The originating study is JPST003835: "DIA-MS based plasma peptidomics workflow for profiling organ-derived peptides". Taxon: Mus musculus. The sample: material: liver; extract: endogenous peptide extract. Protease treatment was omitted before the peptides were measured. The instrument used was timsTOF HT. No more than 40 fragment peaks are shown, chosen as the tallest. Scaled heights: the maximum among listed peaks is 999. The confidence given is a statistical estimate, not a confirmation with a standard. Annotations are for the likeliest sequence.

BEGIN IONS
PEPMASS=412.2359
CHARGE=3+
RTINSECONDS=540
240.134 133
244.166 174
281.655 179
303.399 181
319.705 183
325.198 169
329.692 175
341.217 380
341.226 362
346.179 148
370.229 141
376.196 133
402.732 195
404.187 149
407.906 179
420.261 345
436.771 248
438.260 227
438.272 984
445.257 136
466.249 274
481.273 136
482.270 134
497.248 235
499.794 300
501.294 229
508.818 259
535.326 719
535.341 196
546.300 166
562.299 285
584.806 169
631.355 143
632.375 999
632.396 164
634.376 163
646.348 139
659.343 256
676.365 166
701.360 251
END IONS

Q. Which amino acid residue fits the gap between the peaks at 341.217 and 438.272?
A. The spacing comes out at 97.055. That corresponds to proline (P), residue mass 97.053.

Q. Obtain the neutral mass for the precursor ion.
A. 1233.686 Da, obtained as 3 × (m/z − 1.00728).

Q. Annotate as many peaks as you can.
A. 244.166 [y(2) +PK], 341.217 [y(3) +P], 438.272 [y(4) +P], 535.326 [y(5) +P], 632.375 [y(6) +P], 420.261 [y(4)-H2O], 482.270 [internal QQKP]

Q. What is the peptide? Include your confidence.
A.
- AFQQKPPPPPK 99%